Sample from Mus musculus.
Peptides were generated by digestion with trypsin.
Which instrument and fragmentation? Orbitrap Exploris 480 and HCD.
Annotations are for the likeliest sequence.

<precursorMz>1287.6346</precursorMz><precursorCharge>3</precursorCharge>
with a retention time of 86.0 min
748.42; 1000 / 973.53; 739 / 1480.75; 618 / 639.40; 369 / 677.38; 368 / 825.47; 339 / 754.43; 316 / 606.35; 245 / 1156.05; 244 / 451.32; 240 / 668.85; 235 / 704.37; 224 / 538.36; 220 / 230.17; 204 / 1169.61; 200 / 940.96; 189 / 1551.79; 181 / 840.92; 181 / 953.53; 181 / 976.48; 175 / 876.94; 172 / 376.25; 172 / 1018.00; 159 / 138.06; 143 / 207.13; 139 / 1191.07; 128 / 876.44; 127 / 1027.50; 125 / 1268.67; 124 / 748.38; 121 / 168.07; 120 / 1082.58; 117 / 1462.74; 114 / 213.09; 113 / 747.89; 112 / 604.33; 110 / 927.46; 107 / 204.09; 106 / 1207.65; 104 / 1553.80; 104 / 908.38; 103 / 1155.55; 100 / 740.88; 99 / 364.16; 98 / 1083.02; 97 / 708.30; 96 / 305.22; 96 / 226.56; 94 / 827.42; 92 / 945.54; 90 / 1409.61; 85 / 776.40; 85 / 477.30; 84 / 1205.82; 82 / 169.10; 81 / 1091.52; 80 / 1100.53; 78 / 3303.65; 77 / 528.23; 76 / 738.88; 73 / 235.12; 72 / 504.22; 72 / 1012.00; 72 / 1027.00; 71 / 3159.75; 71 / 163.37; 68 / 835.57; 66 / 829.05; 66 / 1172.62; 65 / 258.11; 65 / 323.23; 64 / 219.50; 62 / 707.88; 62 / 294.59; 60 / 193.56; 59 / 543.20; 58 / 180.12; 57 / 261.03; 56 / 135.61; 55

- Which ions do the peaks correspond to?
  AP internal = 169.10, PH-CO internal = 207.13, PD internal = 213.09, PH internal = 235.12, EQ internal = 258.11, whole tag = 305.22, PHE internal = 364.16, b1 = 376.25, y1 = 451.32, b2 = 477.30, PDVSE internal = 528.23, y2 = 538.36, b9 2+ = 604.33, b3 = 606.35, y3 = 639.40, b10 2+ = 668.85, b4 = 677.38, b11 2+ = 704.37, b12-H2O 2+ = 738.88, y11 2+ = 740.88, b12 2+ = 747.89, b12 2+ M+1 = 748.38, b5 = 748.42, y4 = 754.43, b13 2+ = 776.40, y5 = 825.47, b14 2+ = 840.92, b15 2+ = 876.44, b15 2+ M+1 = 876.94, b16 2+ = 940.96, a7 = 945.54, y6 = 953.53, b7 = 973.53, b17 2+ = 976.48, b18-H2O 2+ = 1018.00, b18 2+ = 1027.00, b18 2+ M+1 = 1027.50, y7 = 1082.58, b19-NH3 2+ = 1083.02, b19 2+ = 1091.52, b20 2+ = 1155.55, b20 2+ M+1 = 1156.05, y8 = 1169.61, b21 2+ = 1191.07, b9 = 1207.65, y9 = 1268.67, y11-H2O = 1462.74, y11 = 1480.75, b13 = 1551.79

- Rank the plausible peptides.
  (+304.21)-ATEAAPQPHEASGEAEATEQAPDVSEQADTSK(+304.21)
How sure: 0.99

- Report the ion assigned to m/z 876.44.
  The peak at m/z 876.44 comes from b15 2+, that is, the first 15 residues (ATEAAPQPHEASGEA), charge 2+.

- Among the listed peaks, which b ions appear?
  b1, b2, b3, b4, b5, b7, b9, b10, b11, b12, b13, b14, b15, b16, b17, b18, b19, b20 and b21.